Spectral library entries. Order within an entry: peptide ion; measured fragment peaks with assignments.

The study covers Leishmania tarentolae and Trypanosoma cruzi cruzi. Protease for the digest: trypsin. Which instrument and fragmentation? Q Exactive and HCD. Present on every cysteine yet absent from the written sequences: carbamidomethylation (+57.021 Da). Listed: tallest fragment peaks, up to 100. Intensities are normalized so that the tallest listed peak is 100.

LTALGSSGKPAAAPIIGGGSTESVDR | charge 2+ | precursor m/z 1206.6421
175.106|2
175.122|20 y1
177.525|4
177.542|3
177.636|2
177.653|2
186.127|7
197.132|3 b2-H2O
210.029|3
240.138|2
268.165|11 b3-H2O
269.172|2
273.155|5 int SGK
286.176|5 b3
290.150|2 y2
310.178|1
311.172|4 int PAAA
325.192|2
327.171|2
343.199|3 int TALG
360.188|3 int SSGK
371.265|3 a4
381.193|2
394.211|1
399.204|3
399.266|3 b4
412.218|3
417.209|8
428.290|2 a5
430.234|1
438.276|2 b5-H2O
439.272|2
456.281|3 b5
476.247|8 y4
496.289|2
498.299|2
499.255|2
507.302|2
512.287|2
515.322|2 a6
525.304|5 b6-H2O
530.293|9
543.314|5 b6
583.321|4
584.339|2
594.331|3
601.330|6
602.346|2
612.334|5 b7-H2O
630.353|3 b7
651.351|2
656.340|2
669.356|5 b8-H2O
687.369|4 b8
727.381|3
779.442|2
797.453|4 b9-H2O
815.463|15 b9
840.471|3
850.398|3 y8
863.464|2 y18++
907.402|3 y9
908.420|2
912.511|3 b10
935.490|1 y20++
964.433|18 y10
965.425|6
983.557|3 b11
1007.522|3 y22++
1026.607|1
1054.584|6 b12
1055.600|3
1064.064|2 y23++
1077.514|8 y11
1097.643|2
1099.588|2 y24++
1107.631|2 b13-H2O
1125.627|14 b13
1189.116|1
1190.616|2 y12
1197.641|4 p-H2O++
1198.135|8 p-NH3++
1287.656|41 y13
1335.767|3 b15
1358.693|18 y14
1423.712|3
1429.730|10 y15
1448.857|5 b16
1449.843|4
1500.767|3 y16
1579.806|2 y17-H2O
1597.821|100 y17
1725.911|3 y18
1782.933|5 y19
1869.982|3 y20
1937.031|1 b22
1957.019|2 y21
2014.052|5 y22
2238.202|4 b25
2239.161|6
Chance of being right: 99%